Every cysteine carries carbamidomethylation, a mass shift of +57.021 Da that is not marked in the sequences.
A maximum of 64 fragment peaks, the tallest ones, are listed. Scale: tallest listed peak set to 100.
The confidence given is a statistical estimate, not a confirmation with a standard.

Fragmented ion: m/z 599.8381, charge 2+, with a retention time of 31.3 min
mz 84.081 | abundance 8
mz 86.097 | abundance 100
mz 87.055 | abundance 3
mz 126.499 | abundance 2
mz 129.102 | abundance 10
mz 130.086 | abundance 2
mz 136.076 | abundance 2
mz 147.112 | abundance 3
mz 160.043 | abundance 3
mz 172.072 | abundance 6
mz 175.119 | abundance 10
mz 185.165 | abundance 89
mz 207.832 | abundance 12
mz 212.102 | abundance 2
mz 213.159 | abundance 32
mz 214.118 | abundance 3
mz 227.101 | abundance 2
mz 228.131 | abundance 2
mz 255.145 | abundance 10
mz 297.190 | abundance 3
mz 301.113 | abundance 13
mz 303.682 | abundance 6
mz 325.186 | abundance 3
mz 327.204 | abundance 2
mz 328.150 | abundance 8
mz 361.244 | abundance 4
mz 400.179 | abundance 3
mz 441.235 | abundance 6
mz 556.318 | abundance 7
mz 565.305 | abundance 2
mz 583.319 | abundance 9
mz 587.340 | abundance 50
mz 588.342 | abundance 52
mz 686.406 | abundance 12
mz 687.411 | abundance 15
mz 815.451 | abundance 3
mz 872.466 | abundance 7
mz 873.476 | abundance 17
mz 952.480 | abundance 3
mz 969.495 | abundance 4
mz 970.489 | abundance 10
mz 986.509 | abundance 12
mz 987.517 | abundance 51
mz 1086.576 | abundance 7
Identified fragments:
- y1, 147.11
- y3, 361.24
- y5, 587.34
- y6, 686.41
- y7, 815.45
- y8, 872.47
- y9, 986.51
- b2, 213.16
- b3, 327.20
- y1-H2O, 129.10
- y1-NH3, 130.09
- y9-NH3, 969.50
- a2, 185.17
- internal NG, 172.07
- internal VN, 214.12
- internal PE, 227.10
- internal NGE, 301.11
- internal PET, 328.15
- internal VNGE, 400.18
- internal PETL, 441.24
- imm(K-NH3), 84.08
- imm(L/I), 86.10
- imm(N), 87.06
Best match: IVNGEVPETLK (prob. 0.99)
PTMs: none; Chemical formula: C53H91N13O18; Precursor error: +1.0 ppm; Matched intensity: 63%; Bond coverage: 7 of 10; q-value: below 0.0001

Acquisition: Sample species: Burkholderia sp. H5.7(2011). Sample conditions: strain: SRS-46; genome: SAMN08567954; material: cells; treatment: uranyl nitrate; dose: 1000 µM uranium; time: 1 day; medium: 4 M medium with 0.04% yeast extract. The digestion used trypsin. These spectra were measured on Q Exactive.